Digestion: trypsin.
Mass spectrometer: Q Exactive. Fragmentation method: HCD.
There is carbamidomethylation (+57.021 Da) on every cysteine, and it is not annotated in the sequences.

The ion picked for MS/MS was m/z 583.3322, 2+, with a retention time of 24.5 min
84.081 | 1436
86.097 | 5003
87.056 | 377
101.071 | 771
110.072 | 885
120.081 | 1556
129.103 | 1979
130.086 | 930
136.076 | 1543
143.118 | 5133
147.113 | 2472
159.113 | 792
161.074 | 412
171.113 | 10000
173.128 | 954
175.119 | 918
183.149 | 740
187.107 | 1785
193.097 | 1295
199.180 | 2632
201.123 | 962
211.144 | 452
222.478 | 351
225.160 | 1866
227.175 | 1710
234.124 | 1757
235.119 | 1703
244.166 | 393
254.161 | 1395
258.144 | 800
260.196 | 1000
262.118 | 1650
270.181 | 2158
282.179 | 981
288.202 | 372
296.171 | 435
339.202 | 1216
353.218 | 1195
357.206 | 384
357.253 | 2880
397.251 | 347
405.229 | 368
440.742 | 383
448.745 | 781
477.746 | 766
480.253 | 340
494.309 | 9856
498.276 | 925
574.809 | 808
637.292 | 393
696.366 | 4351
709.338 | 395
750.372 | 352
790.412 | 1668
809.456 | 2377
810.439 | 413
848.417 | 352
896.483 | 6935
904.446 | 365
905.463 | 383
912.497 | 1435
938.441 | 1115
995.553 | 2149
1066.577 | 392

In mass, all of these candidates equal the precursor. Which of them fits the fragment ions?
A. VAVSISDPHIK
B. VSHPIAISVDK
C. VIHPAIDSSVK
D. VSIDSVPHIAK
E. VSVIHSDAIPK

A

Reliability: 99%
Peak assignments: b2 171.113, y4 494.309, y8 896.483, a2 143.118, imm L/I 86.097, y6 696.366, y1 147.113, y7 809.456, b3 270.181, y9 995.553, y1-18 129.103, int. VS 187.107, int. PH 235.119, imm K-17 84.081, b4-18 339.202, y2 260.196, int. SI 201.123, int. SI-28 173.128, y1-17 130.086, y9(2+) 498.276, imm H 110.072, p-17(2+) 574.809, int. AVS 258.144, int. VS-28 159.113, y8(2+) 448.745, y5-18(2+) 296.171, y10 1066.577, b4 357.206, y7(2+) 405.229, y3 397.251